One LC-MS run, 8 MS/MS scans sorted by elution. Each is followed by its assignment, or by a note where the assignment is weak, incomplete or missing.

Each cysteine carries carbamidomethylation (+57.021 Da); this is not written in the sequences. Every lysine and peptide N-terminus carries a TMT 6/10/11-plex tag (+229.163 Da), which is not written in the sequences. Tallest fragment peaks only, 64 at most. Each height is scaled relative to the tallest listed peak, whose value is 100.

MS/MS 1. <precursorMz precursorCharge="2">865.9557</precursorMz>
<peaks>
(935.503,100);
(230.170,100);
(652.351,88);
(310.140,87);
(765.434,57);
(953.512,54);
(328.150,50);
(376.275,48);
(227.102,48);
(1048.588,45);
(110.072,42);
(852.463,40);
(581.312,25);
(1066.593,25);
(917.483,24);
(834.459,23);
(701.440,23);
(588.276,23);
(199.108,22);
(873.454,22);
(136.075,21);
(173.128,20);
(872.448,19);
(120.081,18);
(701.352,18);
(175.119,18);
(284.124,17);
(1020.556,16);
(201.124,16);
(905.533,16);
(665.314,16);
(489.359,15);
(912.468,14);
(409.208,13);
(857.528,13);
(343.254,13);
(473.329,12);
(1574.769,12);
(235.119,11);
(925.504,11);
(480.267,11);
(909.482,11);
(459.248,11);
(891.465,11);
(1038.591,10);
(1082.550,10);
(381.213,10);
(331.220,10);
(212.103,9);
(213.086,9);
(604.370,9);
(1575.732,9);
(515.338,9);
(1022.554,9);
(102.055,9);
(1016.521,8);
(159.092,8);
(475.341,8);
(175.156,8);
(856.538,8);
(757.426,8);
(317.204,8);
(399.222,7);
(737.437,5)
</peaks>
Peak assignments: b7-H2O at 935.503, whole tag at 230.170, b4 at 652.351, internal-PET-H2O at 310.140, b5 at 765.434, b7 at 953.512, internal-PET at 328.150, b8-H2O at 1048.588, b6 at 852.463, b3 at 581.312, b8 at 1066.593, b6-H2O at 834.459, Y immonium at 136.075, y6 at 665.314, b2 at 480.267, E immonium at 102.055, b1 at 317.204, internal-STIP at 399.222, a5 at 737.437
Candidate: SYTAISTIPETVGY, probability 0.99
Modified residues: only the fixed ones
Molecular formula: C76[13C]4H124N15[15N]O26
Bonds covered: 8 of 13
From protein: Nidogen-1 (NID1, P14543)
Species: Homo sapiens
Residues the ladder does not order: P9-Y14

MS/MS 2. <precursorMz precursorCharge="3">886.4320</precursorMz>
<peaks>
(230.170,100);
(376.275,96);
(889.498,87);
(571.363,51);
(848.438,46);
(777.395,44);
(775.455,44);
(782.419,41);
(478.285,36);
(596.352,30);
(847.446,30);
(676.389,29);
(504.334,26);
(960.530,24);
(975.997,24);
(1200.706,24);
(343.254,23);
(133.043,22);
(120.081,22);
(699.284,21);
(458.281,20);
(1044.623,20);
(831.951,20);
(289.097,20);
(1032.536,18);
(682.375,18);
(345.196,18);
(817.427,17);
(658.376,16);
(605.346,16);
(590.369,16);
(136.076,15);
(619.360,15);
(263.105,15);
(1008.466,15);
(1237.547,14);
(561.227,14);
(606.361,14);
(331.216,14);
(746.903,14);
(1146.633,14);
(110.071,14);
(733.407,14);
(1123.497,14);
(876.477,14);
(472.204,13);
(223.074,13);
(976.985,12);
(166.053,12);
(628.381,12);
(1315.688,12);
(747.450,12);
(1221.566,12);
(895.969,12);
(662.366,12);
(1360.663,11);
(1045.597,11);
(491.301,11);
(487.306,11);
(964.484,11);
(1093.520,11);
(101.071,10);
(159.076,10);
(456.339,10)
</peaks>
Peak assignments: whole tag at 230.170, y1 at 376.275, b6 at 848.438, b5 at 777.395, y5 at 847.446, y2 at 504.334, y6 at 960.530, C(cam) immonium at 133.043, F immonium at 120.081, b2 at 458.281, b1 at 345.196, b3 at 605.346, y3 at 619.360, b7 at 1008.466, b9 at 1237.547, y8 at 1146.633, y4 at 733.407, b8 at 1123.497, b4 at 662.366, y2-NH3 at 487.306, Q immonium at 101.071
Candidate: DIFGDACDNCLSVLNNDQK isolated at M+1, probability 0.99
Modified residues: only the fixed ones
Molecular formula: C105[13C]8H180N28[15N]2O39S2
Bonds covered: 16 of 18
From protein: Thrombospondin-4 (THBS4, P35443)
Species: Homo sapiens
Residues the ladder does not order: C10-L11, S12-V13

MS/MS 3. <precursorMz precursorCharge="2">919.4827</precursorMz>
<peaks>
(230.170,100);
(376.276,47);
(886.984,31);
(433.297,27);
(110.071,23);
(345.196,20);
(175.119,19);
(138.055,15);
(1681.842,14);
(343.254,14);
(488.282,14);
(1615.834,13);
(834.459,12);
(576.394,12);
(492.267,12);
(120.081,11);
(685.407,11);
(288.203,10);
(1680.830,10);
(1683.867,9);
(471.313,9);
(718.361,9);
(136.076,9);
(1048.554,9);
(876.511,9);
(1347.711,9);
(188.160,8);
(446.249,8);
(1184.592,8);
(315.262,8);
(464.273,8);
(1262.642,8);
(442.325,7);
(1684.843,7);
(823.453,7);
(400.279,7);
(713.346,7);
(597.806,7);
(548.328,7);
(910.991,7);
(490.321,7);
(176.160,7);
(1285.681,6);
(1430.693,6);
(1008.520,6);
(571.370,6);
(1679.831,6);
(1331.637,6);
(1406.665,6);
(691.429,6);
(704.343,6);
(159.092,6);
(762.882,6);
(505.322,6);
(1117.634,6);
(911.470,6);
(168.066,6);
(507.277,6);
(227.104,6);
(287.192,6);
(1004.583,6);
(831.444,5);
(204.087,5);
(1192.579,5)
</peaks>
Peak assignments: whole tag at 230.170, precursor-CH4SO^2 at 886.984, y1 at 175.119, b1 at 343.254, y4 at 488.282, y2 at 288.203, a1 at 315.262, b2 at 442.325, b10-CH4SO at 1285.681, b3 at 571.370, y12-CH4SO at 1331.637
Candidate: IVESM(+15.99)QSTLDAEIR isolated at M+1, probability 0.80

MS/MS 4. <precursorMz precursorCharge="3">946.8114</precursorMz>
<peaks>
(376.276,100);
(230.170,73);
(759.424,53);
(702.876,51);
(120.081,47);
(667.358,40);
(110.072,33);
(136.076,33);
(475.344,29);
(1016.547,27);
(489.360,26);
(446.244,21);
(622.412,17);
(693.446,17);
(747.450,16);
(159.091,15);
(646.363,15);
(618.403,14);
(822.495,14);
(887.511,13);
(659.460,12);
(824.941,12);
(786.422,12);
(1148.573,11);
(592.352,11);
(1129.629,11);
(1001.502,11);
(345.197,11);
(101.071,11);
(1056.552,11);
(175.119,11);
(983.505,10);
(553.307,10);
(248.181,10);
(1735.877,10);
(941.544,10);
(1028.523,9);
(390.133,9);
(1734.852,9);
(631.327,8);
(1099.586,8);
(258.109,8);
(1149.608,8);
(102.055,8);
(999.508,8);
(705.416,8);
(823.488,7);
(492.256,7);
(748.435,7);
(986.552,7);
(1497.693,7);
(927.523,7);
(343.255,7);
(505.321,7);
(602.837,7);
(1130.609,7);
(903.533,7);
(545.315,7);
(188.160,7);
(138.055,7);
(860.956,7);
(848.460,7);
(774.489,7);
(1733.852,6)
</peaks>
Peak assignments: y1 at 376.276, whole tag at 230.170, H immonium at 110.072, Y immonium at 136.076, b7 at 1016.547, y2 at 489.360, y4 at 747.450, W immonium at 159.091, b4 at 646.363, y3 at 618.403, b6 at 887.511, b8 at 1129.629, Q immonium at 101.071, y7 at 1056.552, E immonium at 102.055, b3 at 545.315
Candidate: VSETLQEIYSSEWDGHEELK isolated at M+1, probability 0.99
Modified residues: only the fixed ones
Molecular formula: C120[13C]8H195N27[15N]2O43
Bonds covered: 10 of 19
From protein: Bridging integrator 2 (BIN2, Q9UBW5)
Species: Homo sapiens
Residues the ladder does not order: V1-E3, L5-Q6, Y9-W13, D14-H16

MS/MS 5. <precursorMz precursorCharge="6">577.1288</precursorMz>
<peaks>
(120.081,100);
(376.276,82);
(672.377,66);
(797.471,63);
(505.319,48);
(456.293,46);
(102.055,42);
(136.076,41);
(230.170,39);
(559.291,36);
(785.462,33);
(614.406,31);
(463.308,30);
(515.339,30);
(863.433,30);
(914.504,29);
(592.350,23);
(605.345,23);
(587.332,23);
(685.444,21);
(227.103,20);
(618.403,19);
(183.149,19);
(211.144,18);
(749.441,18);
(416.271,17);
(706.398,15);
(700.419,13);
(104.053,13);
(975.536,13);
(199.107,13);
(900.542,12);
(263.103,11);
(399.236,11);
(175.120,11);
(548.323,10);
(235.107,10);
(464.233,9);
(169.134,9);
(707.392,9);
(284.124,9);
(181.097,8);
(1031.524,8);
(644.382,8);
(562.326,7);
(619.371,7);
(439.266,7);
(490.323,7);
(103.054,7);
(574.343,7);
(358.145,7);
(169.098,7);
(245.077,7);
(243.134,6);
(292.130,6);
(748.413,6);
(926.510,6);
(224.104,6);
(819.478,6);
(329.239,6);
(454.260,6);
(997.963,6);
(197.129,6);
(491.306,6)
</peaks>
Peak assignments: F immonium at 120.081, y1 at 376.276, y2 at 505.319, E immonium at 102.055, Y immonium at 136.076, whole tag at 230.170, b4 at 614.406, b3 at 515.339, b5 at 685.444, y3 at 618.403, y4 at 749.441, b2 at 416.271, M immonium at 104.053, y6 at 975.536, b7 at 900.542, internal-PEM at 358.145, b1 at 329.239
Candidate: VSVVANTPSGPVEAFDFDEYQPEMLEK isolated at M+1, probability 0.90
Modified residues: only the fixed ones
Molecular formula: C150[13C]8H240N32[15N]2O50S
Bonds covered: 11 of 26
From protein: Collagen alpha-3(VI) chain (COL6A3, P12111)
Species: Homo sapiens
Residues the ladder does not order: N6-T7, P8-Q21, P22-E23

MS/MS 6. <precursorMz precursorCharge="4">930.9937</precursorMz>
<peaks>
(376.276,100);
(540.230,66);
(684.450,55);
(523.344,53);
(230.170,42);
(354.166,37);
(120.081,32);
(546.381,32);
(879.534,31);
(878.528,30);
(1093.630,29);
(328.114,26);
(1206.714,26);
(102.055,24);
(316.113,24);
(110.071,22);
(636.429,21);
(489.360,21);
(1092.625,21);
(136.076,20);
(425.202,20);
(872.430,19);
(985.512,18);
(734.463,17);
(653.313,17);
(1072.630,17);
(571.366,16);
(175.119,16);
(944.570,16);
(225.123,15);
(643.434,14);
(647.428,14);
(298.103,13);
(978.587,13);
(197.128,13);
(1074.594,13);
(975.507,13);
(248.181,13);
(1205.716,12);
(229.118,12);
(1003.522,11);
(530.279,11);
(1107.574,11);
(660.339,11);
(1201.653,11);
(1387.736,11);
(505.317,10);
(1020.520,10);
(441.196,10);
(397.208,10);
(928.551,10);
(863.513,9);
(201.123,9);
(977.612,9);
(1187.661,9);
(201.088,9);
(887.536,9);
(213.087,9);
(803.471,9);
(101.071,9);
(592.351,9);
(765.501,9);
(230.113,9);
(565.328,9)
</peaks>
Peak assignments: y1 at 376.276, b4 at 684.450, whole tag at 230.170, y3 at 546.381, internal-PDD at 328.114, E immonium at 102.055, internal-GEE at 316.113, y2 at 489.360, Y immonium at 136.076, y5 at 734.463, b7 at 1072.630, b3 at 571.366, b6 at 944.570, y4 at 647.428, internal-GEE-H2O at 298.103, y8 at 1107.574, b10 at 1387.736, internal-LPDD at 441.196, y6 at 863.513, Q immonium at 101.071
Candidate: VLELPYQGEELSM(+15.99)VILLPDDIEDESTGLK isolated at M+1, probability 0.65; alternatively VLELPYQGEELSMVILLP(+15.99)DDIEDESTGLK isolated at M+1, probability 0.25
From protein: Leukocyte elastase inhibitor (SERPINB1, P30740)
Species: Homo sapiens

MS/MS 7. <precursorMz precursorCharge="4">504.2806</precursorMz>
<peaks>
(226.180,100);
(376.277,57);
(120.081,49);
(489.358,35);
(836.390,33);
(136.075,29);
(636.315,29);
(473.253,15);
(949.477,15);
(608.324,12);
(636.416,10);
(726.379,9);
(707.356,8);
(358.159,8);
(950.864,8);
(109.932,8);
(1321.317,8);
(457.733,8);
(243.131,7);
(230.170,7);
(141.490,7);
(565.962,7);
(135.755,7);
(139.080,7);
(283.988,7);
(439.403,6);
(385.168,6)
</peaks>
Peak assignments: y1 at 376.277, F immonium at 120.081, y2 at 489.358, b5 at 836.390, Y immonium at 136.075, b3 at 636.315, b2 at 473.253, b6 at 949.477, a3 at 608.324, y3 at 636.416, b4 at 707.356, internal-LED at 358.159, internal-EL at 243.131, whole tag at 230.170
Candidate: ENYAELLEDAFLK isolated at M+1, probability 0.99
Modified residues: only the fixed ones
Molecular formula: C87[13C]8H147N17[15N]2O28
Bonds covered: 8 of 12
From protein: Collagen alpha-1(VI) chain (COL6A1, P12109)
Species: Homo sapiens
Residues the ladder does not order: E1-N2, L7-A10

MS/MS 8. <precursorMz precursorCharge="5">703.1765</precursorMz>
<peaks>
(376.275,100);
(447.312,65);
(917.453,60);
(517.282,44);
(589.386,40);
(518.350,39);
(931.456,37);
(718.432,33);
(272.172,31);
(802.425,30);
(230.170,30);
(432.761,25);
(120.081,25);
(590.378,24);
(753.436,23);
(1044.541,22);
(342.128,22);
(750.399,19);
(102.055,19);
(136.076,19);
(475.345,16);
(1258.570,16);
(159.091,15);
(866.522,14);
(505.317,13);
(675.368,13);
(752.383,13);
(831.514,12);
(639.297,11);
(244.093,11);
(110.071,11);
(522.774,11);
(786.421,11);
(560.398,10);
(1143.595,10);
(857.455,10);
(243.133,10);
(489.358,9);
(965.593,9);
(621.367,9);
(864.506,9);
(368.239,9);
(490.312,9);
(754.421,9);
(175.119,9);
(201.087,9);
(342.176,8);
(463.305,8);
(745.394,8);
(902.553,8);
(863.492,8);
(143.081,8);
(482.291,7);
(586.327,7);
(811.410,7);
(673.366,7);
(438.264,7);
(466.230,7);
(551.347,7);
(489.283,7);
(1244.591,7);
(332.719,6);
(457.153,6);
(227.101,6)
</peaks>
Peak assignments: y1 at 376.275, y2 at 447.312, b6 at 917.453, b3 at 517.282, y4 at 589.386, y3 at 518.350, y5 at 718.432, b5 at 802.425, whole tag at 230.170, internal-DPE at 342.128, E immonium at 102.055, b9 at 1258.570, W immonium at 159.091, y6 at 831.514, internal-PEDPTV at 639.297, internal-EN at 244.093, internal-EL at 243.133, internal-AE at 201.087, y7 at 902.553, internal-AA at 143.081, a3 at 489.283, internal-DPED at 457.153, internal-PE at 227.101
Candidate: GTEWVDPEDPTVIAENELLGAAAAIEAAAK isolated at M+2, probability 0.85
Modified residues: only the fixed ones
Molecular formula: C150[13C]8H251N35[15N]2O52
Bonds covered: 11 of 29
From protein: Talin-1 (TLN1, Q9Y490)
Species: Homo sapiens
Residues the ladder does not order: G1-E3, W4-V5, P7-D9, P10-A23

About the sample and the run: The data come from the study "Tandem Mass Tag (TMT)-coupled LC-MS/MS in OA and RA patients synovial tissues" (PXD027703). Species sampled: Homo sapiens. Enzyme: trypsin. The measurements used Q Exactive as the mass spectrometer and HCD for fragmentation.